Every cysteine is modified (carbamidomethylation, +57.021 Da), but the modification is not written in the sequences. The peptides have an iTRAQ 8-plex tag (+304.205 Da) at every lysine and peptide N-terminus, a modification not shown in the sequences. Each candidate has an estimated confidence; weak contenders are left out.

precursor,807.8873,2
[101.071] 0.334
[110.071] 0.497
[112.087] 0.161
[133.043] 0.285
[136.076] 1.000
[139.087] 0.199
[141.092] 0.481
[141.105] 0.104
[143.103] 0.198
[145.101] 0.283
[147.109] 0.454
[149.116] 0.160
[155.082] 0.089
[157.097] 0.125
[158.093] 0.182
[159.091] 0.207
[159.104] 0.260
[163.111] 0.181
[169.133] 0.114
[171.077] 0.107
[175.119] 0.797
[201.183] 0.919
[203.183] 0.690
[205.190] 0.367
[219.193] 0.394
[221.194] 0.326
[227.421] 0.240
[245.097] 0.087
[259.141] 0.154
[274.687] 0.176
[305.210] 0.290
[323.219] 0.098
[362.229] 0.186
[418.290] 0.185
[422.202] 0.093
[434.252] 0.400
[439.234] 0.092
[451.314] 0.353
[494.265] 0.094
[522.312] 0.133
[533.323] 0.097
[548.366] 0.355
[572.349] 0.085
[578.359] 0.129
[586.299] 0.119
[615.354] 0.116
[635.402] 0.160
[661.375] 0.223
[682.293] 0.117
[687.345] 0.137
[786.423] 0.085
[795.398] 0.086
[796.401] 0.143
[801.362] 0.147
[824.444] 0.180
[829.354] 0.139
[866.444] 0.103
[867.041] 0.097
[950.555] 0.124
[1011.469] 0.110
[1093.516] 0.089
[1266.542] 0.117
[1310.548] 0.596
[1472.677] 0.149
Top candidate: GCCFVTFYTR
Reliability: firm
PTMs: only the fixed ones | Molecular formula: C65[13C]7H107N18[15N]O19S2 | Error: -2.3 ppm | Share of listed intensity explained: 27% | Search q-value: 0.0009 | Measured neutral mass: 1613.760 Da | Order not fixed by the main ion series: Y8-T9
Fragment annotation:
| m/z | ion |
|---|---|
| 112.09 | immonium R-NH3 |
| 133.04 | immonium C(cam) |
| 136.08 | immonium Y |
| 158.09 | y1-NH3 |
| 175.12 | y1 |
| 259.14 | y2-NH3 |
| 305.21 | whole tag |
| 362.23 | b1 |
| 422.20 | y3-NH3 |
| 439.23 | y3 |
| 494.27 | a2 |
| 586.30 | y4 |
| 682.29 | b3 |
| 687.35 | y5 |
| 786.42 | y6 |
| 829.35 | b4 |
| 1011.47 | b6-H2O |
| 1093.52 | y8 |

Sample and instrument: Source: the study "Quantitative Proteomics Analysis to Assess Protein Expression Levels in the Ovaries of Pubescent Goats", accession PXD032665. The sample was sourced from Capra hircus. The sample was digested using trypsin. Run on Q Exactive HF.